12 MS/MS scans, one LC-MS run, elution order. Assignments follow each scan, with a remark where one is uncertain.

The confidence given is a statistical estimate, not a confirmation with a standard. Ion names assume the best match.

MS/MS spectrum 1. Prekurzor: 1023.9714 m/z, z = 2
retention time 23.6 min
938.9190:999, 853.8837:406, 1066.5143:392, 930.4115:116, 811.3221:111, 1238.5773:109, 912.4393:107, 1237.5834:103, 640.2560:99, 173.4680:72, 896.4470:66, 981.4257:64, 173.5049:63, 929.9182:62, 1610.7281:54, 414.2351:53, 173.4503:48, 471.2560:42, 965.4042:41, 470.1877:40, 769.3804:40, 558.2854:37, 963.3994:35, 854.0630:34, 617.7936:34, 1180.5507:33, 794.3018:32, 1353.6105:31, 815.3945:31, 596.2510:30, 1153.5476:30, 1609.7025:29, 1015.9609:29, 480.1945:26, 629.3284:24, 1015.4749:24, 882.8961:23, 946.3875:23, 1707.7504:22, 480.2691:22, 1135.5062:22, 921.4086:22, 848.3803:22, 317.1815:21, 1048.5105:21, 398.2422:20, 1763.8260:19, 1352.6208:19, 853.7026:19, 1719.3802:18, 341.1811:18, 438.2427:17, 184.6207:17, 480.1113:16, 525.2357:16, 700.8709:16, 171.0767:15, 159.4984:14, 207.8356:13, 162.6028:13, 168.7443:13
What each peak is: 1066.5143 (y10), 1153.5476 (y11), 1237.5834 (b11), 1048.5105 (y10-H2O), 1238.5773 (b11 M+1)
Best hit: MTLC(cm)WSLSAVSATDSPYR isolated at M+1
Estimated probability: 0.40
Also possible: -

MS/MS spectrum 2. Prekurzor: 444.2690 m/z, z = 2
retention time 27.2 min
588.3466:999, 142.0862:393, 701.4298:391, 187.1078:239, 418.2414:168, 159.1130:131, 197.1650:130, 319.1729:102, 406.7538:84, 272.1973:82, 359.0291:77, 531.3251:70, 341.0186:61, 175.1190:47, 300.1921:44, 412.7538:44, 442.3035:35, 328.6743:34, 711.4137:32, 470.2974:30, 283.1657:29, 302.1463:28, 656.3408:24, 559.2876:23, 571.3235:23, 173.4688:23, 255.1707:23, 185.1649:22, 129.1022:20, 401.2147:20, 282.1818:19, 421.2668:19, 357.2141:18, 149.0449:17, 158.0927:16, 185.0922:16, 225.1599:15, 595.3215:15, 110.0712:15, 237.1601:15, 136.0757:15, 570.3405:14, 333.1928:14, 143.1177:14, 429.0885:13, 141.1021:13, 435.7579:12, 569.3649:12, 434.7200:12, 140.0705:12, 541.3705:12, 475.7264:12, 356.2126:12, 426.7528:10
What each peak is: 175.1190 (y1), 319.1729 (y3), 418.2414 (y4), 531.3251 (y5), 588.3466 (y6), 701.4298 (y7), 300.1921 (b2), 357.2141 (b3), 470.2974 (b4), 569.3649 (b5), 158.0927 (y1-NH3), 302.1463 (y3-NH3), 401.2147 (y4-NH3), 570.3405 (y6-H2O), 571.3235 (y6-NH3), 282.1818 (b2-H2O), 283.1657 (b2-NH3), 159.1130 (a1), 272.1973 (a2), 442.3035 (a4), 541.3705 (a5), 435.7579 (precursor-NH3^2+)
Best hit: K(cm)LGLVGSR
Estimated probability: 0.75
Also possible: -

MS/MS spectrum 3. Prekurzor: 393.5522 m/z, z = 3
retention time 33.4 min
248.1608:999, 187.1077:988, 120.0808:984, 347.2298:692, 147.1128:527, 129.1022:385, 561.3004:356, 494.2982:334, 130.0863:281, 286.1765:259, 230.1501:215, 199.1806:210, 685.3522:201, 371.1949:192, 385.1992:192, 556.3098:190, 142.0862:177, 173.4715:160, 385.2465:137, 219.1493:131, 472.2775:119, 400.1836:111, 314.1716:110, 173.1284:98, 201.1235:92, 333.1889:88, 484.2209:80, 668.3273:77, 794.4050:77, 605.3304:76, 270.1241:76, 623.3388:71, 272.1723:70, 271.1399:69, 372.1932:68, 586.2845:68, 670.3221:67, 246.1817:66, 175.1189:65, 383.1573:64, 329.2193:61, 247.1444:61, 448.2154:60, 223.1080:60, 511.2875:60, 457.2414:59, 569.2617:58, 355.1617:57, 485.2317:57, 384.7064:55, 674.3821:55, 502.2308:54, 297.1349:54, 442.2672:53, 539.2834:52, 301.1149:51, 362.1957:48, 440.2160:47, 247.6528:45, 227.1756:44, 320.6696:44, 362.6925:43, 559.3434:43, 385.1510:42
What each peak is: 147.1128 (y1), 248.1608 (y2), 347.2298 (y3), 494.2982 (y4), 247.6528 (y4^2+), 623.3388 (y5), 794.4050 (y7), 286.1765 (b2), 385.2465 (b3), 442.2672 (b4), 556.3098 (b5), 685.3522 (b6), 129.1022 (y1-H2O), 130.0863 (y1-NH3), 230.1501 (y2-H2O), 329.2193 (y3-H2O), 605.3304 (y5-H2O), 539.2834 (b5-NH3), 668.3273 (b6-NH3), 457.2414 (b8-H2O^2+), 173.1284 (int. VT-CO), 201.1235 (int. VT), 219.1493 (int. FV-CO), 247.1444 (int. FV), 271.1399 (int. VGN), 301.1149 (int. GNE), 400.1836 (int. VGNE), 120.0808 (immonium F)
Best hit: VK(cm)VGNEFVTK
Estimated probability: 0.65
Also possible: -

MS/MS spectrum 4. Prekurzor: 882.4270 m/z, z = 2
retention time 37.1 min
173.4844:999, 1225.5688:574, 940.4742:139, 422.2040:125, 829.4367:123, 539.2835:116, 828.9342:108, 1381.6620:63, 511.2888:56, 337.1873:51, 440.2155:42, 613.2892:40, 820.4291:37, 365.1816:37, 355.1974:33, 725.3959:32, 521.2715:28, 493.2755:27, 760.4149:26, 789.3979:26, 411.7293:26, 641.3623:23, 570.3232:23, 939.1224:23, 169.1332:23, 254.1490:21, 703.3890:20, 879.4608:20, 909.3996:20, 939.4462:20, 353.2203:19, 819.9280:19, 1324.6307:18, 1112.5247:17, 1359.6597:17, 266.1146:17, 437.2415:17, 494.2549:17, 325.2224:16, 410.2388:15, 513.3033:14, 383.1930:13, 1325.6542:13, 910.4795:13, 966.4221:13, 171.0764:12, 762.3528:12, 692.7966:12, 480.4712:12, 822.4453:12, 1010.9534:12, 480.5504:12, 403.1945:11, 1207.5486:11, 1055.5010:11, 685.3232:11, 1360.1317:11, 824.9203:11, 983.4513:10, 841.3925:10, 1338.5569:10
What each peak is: 513.3033 (y5), 570.3232 (y6), 641.3623 (y7), 940.4742 (y10), 1055.5010 (y11), 1112.5247 (y12), 1225.5688 (y13), 613.2892 (y13^2+), 1324.6307 (y14), 1381.6620 (y15), 789.3979 (y17^2+), 383.1930 (b4), 440.2155 (b5), 539.2835 (b6), 266.1146 (b3-H2O), 365.1816 (b4-H2O), 422.2040 (b5-H2O), 521.2715 (b6-H2O), 355.1974 (a4), 511.2888 (a6), 171.0764 (int. P(ox)G), 254.1490 (int. GPV), 353.2203 (int. PVGV)
Best hit: EGPVGVP(ox)GDP(ox)GEAGPVGP(ox)K
Estimated probability: 0.35
Also possible: EGPVGVP(ox)GDP(ox)GEAGP(ox)VGPK (prob. 0.35)
The doubt is over which residue is modified.

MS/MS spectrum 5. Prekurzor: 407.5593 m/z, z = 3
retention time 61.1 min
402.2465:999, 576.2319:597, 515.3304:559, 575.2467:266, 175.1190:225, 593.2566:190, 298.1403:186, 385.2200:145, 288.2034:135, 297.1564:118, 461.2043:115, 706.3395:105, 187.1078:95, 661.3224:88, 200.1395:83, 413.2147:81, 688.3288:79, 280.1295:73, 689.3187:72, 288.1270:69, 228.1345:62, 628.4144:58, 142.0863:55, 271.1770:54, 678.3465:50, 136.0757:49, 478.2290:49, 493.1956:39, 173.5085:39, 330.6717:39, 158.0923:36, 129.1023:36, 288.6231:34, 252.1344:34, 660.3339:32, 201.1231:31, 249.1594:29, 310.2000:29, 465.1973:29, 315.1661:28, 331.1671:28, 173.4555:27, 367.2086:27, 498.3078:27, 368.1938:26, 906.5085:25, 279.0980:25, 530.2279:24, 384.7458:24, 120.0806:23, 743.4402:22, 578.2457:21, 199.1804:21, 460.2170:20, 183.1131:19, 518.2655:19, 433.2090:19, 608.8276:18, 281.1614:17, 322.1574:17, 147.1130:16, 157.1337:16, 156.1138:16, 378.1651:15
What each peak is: 175.1190 (y1), 288.2034 (y2), 402.2465 (y3), 515.3304 (y4), 628.4144 (y5), 743.4402 (y6), 906.5085 (y7), 315.1661 (b2), 478.2290 (b3), 593.2566 (b4), 706.3395 (b5), 158.0923 (y1-NH3), 271.1770 (y2-NH3), 385.2200 (y3-NH3), 498.3078 (y4-NH3), 297.1564 (b2-H2O), 298.1403 (b2-NH3), 460.2170 (b3-H2O), 461.2043 (b3-NH3), 575.2467 (b4-H2O), 576.2319 (b4-NH3), 288.1270 (b4-H2O^2+), 688.3288 (b5-H2O), 689.3187 (b5-NH3), 678.3465 (a5), 200.1395 (int. IN-CO), 228.1345 (int. IN), 279.0980 (int. YD), 465.1973 (int. K(cm)YD), 136.0757 (immonium Y)
Best hit: QK(cm)YDIINLR
Estimated probability: 0.75
Also possible: -

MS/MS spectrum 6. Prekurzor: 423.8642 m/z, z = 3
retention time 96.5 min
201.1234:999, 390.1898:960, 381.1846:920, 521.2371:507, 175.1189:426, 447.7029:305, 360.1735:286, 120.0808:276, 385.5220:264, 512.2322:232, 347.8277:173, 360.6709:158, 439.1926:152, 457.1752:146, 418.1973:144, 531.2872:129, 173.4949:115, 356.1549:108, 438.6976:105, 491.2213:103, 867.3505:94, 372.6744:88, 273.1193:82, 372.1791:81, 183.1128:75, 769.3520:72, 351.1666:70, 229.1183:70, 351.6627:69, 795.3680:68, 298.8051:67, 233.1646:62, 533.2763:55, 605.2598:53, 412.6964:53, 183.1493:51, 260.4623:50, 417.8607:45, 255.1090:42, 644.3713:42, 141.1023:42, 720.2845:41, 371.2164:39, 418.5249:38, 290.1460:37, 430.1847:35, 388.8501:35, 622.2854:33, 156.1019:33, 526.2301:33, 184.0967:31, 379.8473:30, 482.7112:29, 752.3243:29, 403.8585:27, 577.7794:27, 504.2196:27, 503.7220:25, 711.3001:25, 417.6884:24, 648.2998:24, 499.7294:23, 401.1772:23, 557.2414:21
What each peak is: 175.1189 (y1), 290.1460 (y2), 531.2872 (y4), 644.3713 (y5), 371.2164 (y6^2+), 447.7029 (y7^2+), 298.8051 (y7^3+), 521.2371 (y8^2+), 347.8277 (y8^3+), 577.7794 (y9^2+), 385.5220 (y9^3+), 229.1183 (b2), 273.1193 (y2-NH3), 401.1772 (y3-NH3), 438.6976 (y7-H2O^2+), 439.1926 (y7-NH3^2+), 512.2322 (y8-H2O^2+), 201.1234 (a2), 417.8607 (precursor-H2O^3+), 120.0808 (immonium F)
Best hit: DLFDPIIQDR with a calcium ion in place of two protons (+37.947 Da); the site is not settled
Estimated probability: 0.90
Also possible: -
Species: Sus scrofa

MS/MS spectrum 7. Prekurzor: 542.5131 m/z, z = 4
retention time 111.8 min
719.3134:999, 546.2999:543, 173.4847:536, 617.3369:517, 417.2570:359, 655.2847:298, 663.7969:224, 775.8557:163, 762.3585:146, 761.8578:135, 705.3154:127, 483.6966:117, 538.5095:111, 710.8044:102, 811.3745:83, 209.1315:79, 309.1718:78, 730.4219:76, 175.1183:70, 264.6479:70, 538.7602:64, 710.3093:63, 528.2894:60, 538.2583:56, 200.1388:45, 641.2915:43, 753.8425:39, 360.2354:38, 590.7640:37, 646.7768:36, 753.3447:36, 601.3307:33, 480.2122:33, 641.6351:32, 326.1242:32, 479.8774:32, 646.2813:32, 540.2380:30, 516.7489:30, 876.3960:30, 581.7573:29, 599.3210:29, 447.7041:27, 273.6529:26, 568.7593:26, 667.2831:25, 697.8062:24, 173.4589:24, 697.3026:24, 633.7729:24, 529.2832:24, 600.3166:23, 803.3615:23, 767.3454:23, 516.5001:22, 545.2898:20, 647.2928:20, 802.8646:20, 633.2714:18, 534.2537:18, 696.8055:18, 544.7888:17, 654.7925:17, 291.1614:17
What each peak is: 175.1183 (y1), 360.2354 (y3), 417.2570 (y4), 209.1315 (y4^2+), 546.2999 (y5), 273.6529 (y5^2+), 617.3369 (y6), 309.1718 (y6^2+), 730.4219 (y7), 544.7888 (y10^2+), 601.3307 (y11^2+), 528.2894 (y5-H2O), 264.6479 (y5-H2O^2+), 599.3210 (y6-H2O), 200.1388 (a2), 538.2583 (precursor-NH3^4+), 538.5095 (precursor-NH3^4+ M+1), 538.7602 (precursor-NH3^4+ M+2), 545.2898 (y10^2+ M+1)
Best hit: NLQQEISDLTEQIAEGGKR with a calcium ion in place of two protons (+37.947 Da); the site is not settled
Estimated probability: 0.40
Also possible: -

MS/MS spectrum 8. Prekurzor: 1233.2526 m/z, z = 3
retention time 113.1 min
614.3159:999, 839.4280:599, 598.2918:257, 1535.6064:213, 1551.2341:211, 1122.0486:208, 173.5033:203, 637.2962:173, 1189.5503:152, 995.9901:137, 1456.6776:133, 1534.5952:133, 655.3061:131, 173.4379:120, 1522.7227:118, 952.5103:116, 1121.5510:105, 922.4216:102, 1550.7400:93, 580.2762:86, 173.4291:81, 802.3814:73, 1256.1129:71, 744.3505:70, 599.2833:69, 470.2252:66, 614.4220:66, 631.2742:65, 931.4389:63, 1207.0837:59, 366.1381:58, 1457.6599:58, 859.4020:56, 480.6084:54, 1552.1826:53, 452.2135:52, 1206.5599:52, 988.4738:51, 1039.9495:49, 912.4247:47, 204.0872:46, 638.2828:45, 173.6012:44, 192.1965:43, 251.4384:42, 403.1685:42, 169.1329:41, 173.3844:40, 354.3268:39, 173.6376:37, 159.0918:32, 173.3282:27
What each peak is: 614.3159 (y5), 839.4280 (y7), 952.5103 (y8), 995.9901 (y18^2+), 1121.5510 (y21^2+), 1550.7400 (y31^2+), 598.2918 (b7), 655.3061 (b8), 922.4216 (b11), 1189.5503 (b14), 1456.6776 (b17), 580.2762 (b7-H2O), 637.2962 (b8-H2O), 1122.0486 (y21^2+ M+1), 1551.2341 (y31^2+ M+1)
Best hit: TGDAGPVGPP(ox)GP(ox)PGPP(ox)GPPGPPSGGFDFSFLPQP(ox)PQEK
Estimated probability: 0.15
Also possible: TGDAGPVGP(ox)PGPP(ox)GPP(ox)GPPGPPSGGFDFSFLPQP(ox)PQEK (prob. 0.15)
The doubt is over which residue is modified.

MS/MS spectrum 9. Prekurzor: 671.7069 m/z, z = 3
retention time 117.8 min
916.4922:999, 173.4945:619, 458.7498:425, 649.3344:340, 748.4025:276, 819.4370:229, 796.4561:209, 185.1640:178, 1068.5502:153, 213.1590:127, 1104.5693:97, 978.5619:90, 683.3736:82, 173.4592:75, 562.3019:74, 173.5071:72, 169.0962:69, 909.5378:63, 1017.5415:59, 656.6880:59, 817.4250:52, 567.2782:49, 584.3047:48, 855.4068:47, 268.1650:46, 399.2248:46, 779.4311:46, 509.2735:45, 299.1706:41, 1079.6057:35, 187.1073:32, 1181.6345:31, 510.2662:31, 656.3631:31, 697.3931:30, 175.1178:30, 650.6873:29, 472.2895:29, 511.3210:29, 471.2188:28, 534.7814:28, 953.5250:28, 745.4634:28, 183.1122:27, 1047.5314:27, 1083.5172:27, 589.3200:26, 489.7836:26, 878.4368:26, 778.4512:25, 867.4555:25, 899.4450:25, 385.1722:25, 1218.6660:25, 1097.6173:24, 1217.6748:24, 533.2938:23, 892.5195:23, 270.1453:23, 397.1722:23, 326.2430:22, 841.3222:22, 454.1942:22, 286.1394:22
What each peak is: 175.1178 (y1), 562.3019 (y4), 649.3344 (y5), 748.4025 (y6), 819.4370 (y7), 916.4922 (y8), 458.7498 (y8^2+), 1017.5415 (y9), 509.2735 (y9^2+), 1104.5693 (y10), 213.1590 (b2), 326.2430 (b3), 511.3210 (b5), 683.3736 (b7), 796.4561 (b8), 909.5378 (b9), 1097.6173 (b11), 778.4512 (b8-H2O), 779.4311 (b8-NH3), 892.5195 (b9-NH3), 978.5619 (b10-H2O), 1079.6057 (b11-H2O), 185.1640 (a2), 169.0962 (int. PA), 187.1073 (int. VS), 268.1650 (int. PAV), 270.1453 (int. TPA), 286.1394 (int. N(deam)GI), 299.1706 (int. IGQ), 399.2248 (int. N(deam)GIL)
Best hit: LVIGQN(deam)GILSTPAVSC(cm)IIR
Estimated probability: 0.95
Also possible: -
Elemental formula: C88H153N23O28S
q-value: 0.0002

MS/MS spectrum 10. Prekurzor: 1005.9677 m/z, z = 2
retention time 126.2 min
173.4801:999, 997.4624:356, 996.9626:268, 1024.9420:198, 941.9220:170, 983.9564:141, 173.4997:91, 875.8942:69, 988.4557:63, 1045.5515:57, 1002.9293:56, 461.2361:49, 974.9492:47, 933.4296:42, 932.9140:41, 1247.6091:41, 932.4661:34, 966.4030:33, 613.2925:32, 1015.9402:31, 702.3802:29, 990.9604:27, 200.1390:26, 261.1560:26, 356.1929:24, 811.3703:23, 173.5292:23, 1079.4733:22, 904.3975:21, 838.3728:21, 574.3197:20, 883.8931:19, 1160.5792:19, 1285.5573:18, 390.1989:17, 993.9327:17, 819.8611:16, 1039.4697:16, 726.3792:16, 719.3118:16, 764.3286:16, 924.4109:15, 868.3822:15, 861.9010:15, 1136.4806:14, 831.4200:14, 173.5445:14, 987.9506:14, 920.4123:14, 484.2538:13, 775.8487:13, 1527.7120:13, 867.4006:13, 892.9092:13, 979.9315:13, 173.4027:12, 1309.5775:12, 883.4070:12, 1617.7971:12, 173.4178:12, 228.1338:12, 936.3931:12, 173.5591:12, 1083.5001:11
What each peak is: 261.1560 (y3), 390.1989 (y4), 461.2361 (y5), 574.3197 (y6), 702.3802 (y7), 831.4200 (y8), 932.4661 (y9), 1045.5515 (y10), 1285.5573 (y12), 228.1338 (b2), 356.1929 (b3), 484.2538 (b4), 613.2925 (b5), 726.3792 (b6), 1079.4733 (b9), 819.8611 (y15-NH3^2+), 883.4070 (y16-H2O^2+), 883.8931 (y16-NH3^2+), 200.1390 (a2), 996.9626 (precursor-H2O^2+), 997.4624 (precursor-NH3^2+)
Best hit: NLQQEISDLTEQIAEGGK, carrying a calcium ion in place of two protons (+37.947 Da) at an undetermined site
Estimated probability: 0.90
Also possible: -

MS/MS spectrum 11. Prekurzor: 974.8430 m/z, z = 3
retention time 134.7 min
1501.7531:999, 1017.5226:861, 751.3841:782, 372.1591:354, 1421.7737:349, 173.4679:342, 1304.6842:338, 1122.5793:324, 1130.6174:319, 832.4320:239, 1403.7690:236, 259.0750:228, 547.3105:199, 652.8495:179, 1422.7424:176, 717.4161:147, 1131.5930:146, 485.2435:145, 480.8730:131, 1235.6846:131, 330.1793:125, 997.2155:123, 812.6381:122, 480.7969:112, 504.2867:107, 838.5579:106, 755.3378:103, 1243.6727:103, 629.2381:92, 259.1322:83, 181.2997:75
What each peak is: 547.3105 (y5), 717.4161 (y7), 832.4320 (y8), 1017.5226 (y10), 1130.6174 (y11), 1243.6727 (y12), 1501.7531 (y14), 751.3841 (y14^2+), 504.2867 (b5), 1122.5793 (b10), 1235.6846 (b11), 1421.7737 (b13), 1304.6842 (b12-H2O), 652.8495 (b12-H2O^2+), 1403.7690 (b13-H2O), 259.0750 (int. PC(cm)), 372.1591 (int. PC(cm)I), 485.2435 (int. PC(cm)IL)
Best hit: GLYGIKEDVFLSVPC(cm)ILGQN(deam)GISDVVK
Estimated probability: 0.90
Also possible: -
Elemental formula: C132H212N30O42S
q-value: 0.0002

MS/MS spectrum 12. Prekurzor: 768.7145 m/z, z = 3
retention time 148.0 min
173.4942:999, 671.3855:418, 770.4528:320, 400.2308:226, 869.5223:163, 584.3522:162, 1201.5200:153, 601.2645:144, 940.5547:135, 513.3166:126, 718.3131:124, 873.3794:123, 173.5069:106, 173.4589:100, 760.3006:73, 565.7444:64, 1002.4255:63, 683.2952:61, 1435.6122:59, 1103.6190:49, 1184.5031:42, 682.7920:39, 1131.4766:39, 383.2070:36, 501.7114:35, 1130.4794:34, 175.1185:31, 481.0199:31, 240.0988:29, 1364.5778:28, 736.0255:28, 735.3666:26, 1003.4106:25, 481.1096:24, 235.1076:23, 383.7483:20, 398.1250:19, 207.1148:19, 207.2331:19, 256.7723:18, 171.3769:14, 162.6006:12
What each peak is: 175.1185 (y1), 400.2308 (y3), 513.3166 (y4), 584.3522 (y5), 671.3855 (y6), 770.4528 (y7), 869.5223 (y8), 940.5547 (y9), 1103.6190 (y10), 760.3006 (b7), 873.3794 (b8), 1002.4255 (b9), 1130.4794 (b10), 1201.5200 (b11), 1364.5778 (b12), 1435.6122 (b13), 383.2070 (y3-NH3), 398.1250 (b4-NH3), 1184.5031 (b11-NH3), 207.1148 (int. AY-CO), 235.1076 (int. AY), 1131.4766 (b10 M+1)
Best hit: N(deam)GQNC(cm)ALLEQAYAVVSALPQR
Estimated probability: 0.85
Also possible: NGQN(deam)C(cm)ALLEQAYAVVSALPQR (prob. 0.10)
The doubt is over which residue is modified.
Elemental formula: C98H158N28O34S
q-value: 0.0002

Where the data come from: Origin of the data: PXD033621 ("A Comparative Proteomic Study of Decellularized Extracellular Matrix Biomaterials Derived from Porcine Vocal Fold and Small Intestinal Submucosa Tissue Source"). Origin (species): Sus scrofa. Experimental condition: material: vocal fold; treatment: native (not decellularized). Proteins were cut into peptides with trypsin. The experiment used Orbitrap Fusion as its mass spectrometer.